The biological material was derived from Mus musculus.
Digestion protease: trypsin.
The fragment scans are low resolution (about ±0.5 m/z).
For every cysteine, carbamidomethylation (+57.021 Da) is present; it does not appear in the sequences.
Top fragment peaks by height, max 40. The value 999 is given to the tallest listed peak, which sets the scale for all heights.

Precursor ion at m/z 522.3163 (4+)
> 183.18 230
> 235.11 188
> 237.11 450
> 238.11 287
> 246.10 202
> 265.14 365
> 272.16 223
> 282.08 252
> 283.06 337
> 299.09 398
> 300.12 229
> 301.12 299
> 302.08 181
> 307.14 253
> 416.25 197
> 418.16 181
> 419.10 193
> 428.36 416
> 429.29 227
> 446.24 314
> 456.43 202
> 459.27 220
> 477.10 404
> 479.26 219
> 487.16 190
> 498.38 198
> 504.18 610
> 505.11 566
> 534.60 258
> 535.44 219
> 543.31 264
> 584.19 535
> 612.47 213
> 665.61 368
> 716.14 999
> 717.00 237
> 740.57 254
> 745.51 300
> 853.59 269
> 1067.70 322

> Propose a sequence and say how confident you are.
QGIFPITYVDVLKRPLVK (99%)

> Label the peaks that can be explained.
y2 = 246.10; b5++ = 272.16; b3-NH3 = 282.08; b3 = 299.09; b4 = 446.24; y4 = 456.43; y8++ = 477.10; y9++ = 534.60; b5 = 543.31; y10++ = 584.19; y5 = 612.47; y11++ = 665.61; y12++ = 716.14; y6 = 740.57; y7 = 853.59; y9 = 1067.70